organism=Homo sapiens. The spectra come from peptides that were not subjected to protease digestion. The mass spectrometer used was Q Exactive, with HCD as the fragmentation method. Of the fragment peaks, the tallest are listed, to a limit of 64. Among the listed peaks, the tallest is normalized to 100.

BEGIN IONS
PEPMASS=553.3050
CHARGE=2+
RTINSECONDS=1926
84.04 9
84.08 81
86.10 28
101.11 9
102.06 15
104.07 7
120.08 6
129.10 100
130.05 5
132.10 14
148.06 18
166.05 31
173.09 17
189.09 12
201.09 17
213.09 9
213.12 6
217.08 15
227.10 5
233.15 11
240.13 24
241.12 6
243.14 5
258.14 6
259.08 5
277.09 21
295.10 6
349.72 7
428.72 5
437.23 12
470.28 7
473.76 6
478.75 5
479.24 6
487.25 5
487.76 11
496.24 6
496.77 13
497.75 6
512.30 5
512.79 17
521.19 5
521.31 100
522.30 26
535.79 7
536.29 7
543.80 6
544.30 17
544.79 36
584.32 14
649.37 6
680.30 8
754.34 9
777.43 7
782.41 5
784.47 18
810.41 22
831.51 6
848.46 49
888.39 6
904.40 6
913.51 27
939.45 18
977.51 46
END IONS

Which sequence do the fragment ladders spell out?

Precursor m/z 553.3050, charge 2+, neutral mass 1104.595 Da.

Starting from water plus a proton (19.018), the y series reads from the C-terminus:
y1 132.10: +113.08 = L/I
y2 233.15: +101.05 = T
y ion 649.37: +416.22 = an unassigned stretch
y ion 777.43: +128.06 = Q
y ion 848.46: +71.03 = A
y ion 977.51: +129.05 = E
Spacing between the final y ion and MH+: 128.09 = K

These steps get as far as KEAQ[416.22 Da]TL, leaving the gaps open. Read L as L or I.

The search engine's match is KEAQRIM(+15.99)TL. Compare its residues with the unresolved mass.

416.22 Da is RIM(+15.99), whose residues add up to 416.221.
Calculated mass 1104.596 Da; observed 1104.595 Da.

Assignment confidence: almost certain, 99%
Fragment ions:
m/z 132.10: y(1) +L
m/z 233.15: y(2) +T
m/z 649.37: y(5) +RIM(+15.99)
m/z 777.43: y(6) +Q
m/z 848.46: y(7) +A
m/z 977.51: y(8) +E
m/z 258.14: b(2) +KE
m/z 437.23: b(7)^2
m/z 487.76: b(8)^2 +T
m/z 784.47: y(7)-CH4SO
m/z 913.51: y(8)-CH4SO
m/z 240.13: b(2)-H2O
m/z 241.12: b(2)-NH3
m/z 428.72: b(7)-NH3^2
m/z 478.75: b(8)-H2O^2
m/z 479.24: b(8)-NH3^2
m/z 101.11: a(1)
m/z 521.31: precursor-CH4SO^2
m/z 544.30: precursor-H2O^2
m/z 544.79: precursor-NH3^2
m/z 84.04: immonium E-H2O
m/z 84.08: immonium K-NH3
m/z 86.10: immonium L/I
m/z 102.06: immonium E